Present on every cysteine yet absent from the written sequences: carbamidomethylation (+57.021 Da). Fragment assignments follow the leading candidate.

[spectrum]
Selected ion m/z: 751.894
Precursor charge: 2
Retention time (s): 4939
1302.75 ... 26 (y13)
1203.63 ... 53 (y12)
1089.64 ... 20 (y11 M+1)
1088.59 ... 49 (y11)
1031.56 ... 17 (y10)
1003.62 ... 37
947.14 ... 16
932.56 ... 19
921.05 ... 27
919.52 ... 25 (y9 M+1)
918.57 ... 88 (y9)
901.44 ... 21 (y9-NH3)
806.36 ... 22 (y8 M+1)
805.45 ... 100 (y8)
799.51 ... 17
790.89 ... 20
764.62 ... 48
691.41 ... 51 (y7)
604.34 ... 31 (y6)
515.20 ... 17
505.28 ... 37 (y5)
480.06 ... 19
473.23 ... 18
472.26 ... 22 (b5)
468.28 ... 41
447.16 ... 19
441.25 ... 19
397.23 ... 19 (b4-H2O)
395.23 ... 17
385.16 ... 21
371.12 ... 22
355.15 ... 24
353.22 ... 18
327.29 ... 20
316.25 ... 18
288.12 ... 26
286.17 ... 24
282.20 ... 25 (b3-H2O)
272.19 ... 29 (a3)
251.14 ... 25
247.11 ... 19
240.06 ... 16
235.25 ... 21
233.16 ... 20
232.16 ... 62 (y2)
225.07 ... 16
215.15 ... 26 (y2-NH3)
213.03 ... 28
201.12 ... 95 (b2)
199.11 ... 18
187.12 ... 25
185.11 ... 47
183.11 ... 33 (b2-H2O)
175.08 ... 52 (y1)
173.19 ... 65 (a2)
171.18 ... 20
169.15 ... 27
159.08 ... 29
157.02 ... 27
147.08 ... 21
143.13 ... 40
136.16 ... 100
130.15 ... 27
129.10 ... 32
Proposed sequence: VTVDGLLNSVASDGR
P(correct): 99%
Next best: -
Mods: none
Theoretical neutral mass: 1501.7736 Da
Explained intensity: 48%
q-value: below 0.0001
Protein match: DNA polymerase I (polA, I7G3P9)
Neutral mass: 1501.773 Da
Stretches of unproven order: V1-T2, A11-D13

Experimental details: The sample was taken from Mycolicibacterium smegmatis. Sample conditions: material: whole cells; medium: Middlebrook 7H9; time: mid-exponential phase (OD600 0.8); genotype: wild type. The digest was prepared with trypsin. Instrument of acquisition: Orbitrap Fusion. MS2 resolution: low (0.5 m/z tolerance).